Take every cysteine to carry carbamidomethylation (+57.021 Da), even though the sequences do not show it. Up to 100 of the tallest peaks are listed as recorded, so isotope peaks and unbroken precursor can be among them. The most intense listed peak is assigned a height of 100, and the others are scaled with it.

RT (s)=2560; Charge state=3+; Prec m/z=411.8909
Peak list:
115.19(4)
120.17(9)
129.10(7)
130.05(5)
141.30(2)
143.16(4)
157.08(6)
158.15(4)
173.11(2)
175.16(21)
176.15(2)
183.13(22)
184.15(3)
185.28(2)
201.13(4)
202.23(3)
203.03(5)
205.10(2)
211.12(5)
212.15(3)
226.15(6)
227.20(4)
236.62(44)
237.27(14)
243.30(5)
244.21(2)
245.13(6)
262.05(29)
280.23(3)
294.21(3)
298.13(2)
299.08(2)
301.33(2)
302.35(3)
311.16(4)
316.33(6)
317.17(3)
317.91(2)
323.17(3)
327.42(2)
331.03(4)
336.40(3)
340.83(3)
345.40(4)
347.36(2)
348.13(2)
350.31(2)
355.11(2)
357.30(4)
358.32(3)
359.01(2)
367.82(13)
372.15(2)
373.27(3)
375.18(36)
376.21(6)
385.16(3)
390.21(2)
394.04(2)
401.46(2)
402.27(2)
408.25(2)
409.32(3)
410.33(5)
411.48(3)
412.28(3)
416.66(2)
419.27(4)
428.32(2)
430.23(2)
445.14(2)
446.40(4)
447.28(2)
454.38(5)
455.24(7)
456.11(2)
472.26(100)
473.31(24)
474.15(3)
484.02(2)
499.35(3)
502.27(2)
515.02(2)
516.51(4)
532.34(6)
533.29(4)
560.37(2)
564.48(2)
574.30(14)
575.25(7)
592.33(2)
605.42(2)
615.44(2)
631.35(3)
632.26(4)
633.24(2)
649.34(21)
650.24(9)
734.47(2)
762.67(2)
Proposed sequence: SDNKFGIPISR
Match probability: 0.99
Formula: C54H88N16O17 | Calculated mass: 1232.6513 Da | Intensity explained: 51% | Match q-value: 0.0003 | Protein: Diaminopimelate decarboxylase (lysA, A0A1S1NZ40) | Protein positions: 167-177 | Precursor neutral mass: 1232.651 Da
Peaks accounted for:
* 175.16 = y1
* 262.05 = y2
* 375.18 = y3
* 472.26 = y4
* 236.62 = y4^2
* 203.03 = b2
* 445.14 = b4
* 592.33 = b5
* 649.34 = b6
* 574.30 = y10^2 or b5-H2O
* 120.17 = imm. F
* 376.21 = y3 isotope
* 473.31 = y4 isotope
* 650.24 = b6 isotope

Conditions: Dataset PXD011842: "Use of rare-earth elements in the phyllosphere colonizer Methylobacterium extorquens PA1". Species of origin: Methylorubrum extorquens PA1. Sample details: strain: PA1; material: bacterial cells. Protein cleavage by trypsin. Precursors were fragmented using HCD; instrument: Orbitrap Fusion. The fragment scans are low resolution (about ±0.5 m/z).